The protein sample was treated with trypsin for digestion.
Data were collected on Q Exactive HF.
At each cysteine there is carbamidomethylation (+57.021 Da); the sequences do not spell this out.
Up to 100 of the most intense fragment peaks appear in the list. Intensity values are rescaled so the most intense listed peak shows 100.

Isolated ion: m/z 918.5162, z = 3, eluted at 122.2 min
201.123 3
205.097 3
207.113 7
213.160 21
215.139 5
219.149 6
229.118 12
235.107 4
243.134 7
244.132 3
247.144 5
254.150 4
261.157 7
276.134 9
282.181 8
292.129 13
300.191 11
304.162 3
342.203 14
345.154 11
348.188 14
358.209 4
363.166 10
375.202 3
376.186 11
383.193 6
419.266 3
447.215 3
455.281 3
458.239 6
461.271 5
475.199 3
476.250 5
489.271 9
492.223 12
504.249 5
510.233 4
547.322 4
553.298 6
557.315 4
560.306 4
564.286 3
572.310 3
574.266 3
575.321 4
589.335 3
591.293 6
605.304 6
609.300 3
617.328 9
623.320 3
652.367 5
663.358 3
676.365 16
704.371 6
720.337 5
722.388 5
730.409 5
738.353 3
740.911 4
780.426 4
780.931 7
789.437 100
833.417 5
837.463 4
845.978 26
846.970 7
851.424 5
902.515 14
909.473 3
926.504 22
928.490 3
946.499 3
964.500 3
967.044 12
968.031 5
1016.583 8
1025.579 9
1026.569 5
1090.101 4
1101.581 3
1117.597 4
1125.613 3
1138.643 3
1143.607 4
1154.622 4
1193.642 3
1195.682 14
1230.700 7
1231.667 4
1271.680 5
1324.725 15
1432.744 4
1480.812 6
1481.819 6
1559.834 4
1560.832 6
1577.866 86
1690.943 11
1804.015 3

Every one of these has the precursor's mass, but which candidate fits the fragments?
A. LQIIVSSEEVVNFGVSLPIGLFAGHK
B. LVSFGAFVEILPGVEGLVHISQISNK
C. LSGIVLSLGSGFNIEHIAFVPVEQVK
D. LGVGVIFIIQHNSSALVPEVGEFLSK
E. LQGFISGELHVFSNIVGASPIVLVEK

B fits best. b and y ions that find a matching peak: 1 for A, 26 for B, 2 for C, 0 for D and 0 for E.

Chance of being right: 99%
Annotation: internal IS at 201.12; internal FG at 205.10; internal SF-CO at 207.11; b2 at 213.16; internal EI-CO at 215.14; internal FV-CO at 219.15; internal VE at 229.12; internal SF at 235.11; internal EI at 243.13; y2-NH3 at 244.13; internal FV at 247.14; internal PGV at 254.15; y2 at 261.16; internal FGA at 276.13; b3-H2O at 282.18; internal SFG at 292.13; b3 at 300.19; internal VEI at 342.20; y3 at 348.19; internal SFGA at 363.17; internal GAFV at 375.20; internal FVE at 376.19; internal PGVE at 383.19; y4 at 461.27; internal FVEI at 489.27; a6 at 547.32; internal PGVEGL at 553.30; b6-H2O at 557.32; y5-NH3 at 572.31; b6 at 575.32; y5 at 589.34; y6 at 676.37; b7-H2O at 704.37; b7 at 722.39; y14²⁺ at 740.91; y15-H2O²⁺ at 780.43; y15-NH3²⁺ at 780.93; y7 at 789.44; y16-NH3²⁺ at 837.46; y16²⁺ at 845.98; y17²⁺ at 902.52; y8-NH3 at 909.47; y8 at 926.50; y18²⁺ at 967.04; y19²⁺ at 1016.58; y9 at 1025.58; y20²⁺ at 1090.10; y21²⁺ at 1125.61; y10 at 1138.64; y11 at 1195.68; y12 at 1324.73; y14 at 1480.81; y14 M+1 at 1481.82; y15-H2O at 1559.83; y15-NH3 at 1560.83; y15 at 1577.87; y16 at 1690.94; y17 at 1804.02